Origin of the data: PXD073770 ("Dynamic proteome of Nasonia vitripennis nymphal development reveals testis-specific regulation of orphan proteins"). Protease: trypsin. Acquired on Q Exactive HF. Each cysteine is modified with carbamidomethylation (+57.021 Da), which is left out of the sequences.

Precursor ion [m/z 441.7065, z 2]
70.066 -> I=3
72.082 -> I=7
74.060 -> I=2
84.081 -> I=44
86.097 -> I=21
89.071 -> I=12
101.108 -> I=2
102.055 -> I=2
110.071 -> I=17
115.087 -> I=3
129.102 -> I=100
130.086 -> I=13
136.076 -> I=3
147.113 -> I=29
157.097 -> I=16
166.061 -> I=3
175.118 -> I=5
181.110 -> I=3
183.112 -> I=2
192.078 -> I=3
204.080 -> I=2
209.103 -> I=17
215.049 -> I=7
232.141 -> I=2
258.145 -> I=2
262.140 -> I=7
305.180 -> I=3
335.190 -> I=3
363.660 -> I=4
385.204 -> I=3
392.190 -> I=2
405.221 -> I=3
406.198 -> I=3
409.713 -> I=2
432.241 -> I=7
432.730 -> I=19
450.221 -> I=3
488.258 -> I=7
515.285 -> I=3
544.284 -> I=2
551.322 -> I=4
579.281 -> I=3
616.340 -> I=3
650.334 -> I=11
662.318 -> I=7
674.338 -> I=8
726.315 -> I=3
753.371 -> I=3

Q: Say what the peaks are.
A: 147.113 is y1 +K, 262.140 is y2 +D, 432.241 is y4 +AV, 579.281 is y5 +M[+15.9949], 726.315 is y6 +M[+15.9949], 363.660 is y6++, 157.097 is b2 +GV, 130.086 is y1-NH3, 515.285 is y5-CH4SO, 662.318 is y6-CH4SO, 129.102 is a2, 72.082 is V immonium, 84.081 is K-NH3 immonium, 101.108 is K immonium

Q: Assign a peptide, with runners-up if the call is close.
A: GVM[+15.9949]M[+15.9949]AVDK
Match confidence: 0.99

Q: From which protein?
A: Heat shock protein 60 (100114031, A0A7M7G1E7), residues 140 to 147.

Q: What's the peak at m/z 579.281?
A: The m/z 579.281 peak is y5, meaning the last 5 residues (MAVDK), charge 1+.

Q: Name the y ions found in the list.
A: y1, y2, y4, y5 and y6.

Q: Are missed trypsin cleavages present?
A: None were missed.